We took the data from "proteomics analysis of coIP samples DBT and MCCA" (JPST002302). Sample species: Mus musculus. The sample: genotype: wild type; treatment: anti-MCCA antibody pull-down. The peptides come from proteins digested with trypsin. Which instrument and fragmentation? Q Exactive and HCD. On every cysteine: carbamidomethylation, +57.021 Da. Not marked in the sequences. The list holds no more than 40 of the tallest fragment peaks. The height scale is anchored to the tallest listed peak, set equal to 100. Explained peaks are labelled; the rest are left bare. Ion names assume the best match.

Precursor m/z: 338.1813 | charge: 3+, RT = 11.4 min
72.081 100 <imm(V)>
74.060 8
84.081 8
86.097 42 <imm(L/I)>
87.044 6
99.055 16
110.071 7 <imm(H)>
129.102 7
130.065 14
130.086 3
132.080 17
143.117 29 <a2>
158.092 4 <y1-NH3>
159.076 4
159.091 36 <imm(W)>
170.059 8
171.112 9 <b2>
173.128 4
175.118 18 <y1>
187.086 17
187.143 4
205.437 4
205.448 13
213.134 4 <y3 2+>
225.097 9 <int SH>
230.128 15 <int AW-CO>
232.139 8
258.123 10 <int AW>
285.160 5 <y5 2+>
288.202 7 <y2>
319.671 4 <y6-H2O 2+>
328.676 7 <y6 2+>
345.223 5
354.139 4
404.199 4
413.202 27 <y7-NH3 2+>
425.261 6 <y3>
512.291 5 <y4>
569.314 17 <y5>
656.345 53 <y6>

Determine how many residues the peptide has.
A total of 9 residues.

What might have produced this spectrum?
VAWSGSHIR (near certain, 99%)

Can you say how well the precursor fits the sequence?
The m/z calculates to 338.1823, so the error is -2.9 ppm.

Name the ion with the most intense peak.
m/z: 72.081 | Ion: imm(V) | Description: the immonium ion of valine

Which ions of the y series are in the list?
y1, y2, y3, y4, y5 and y6.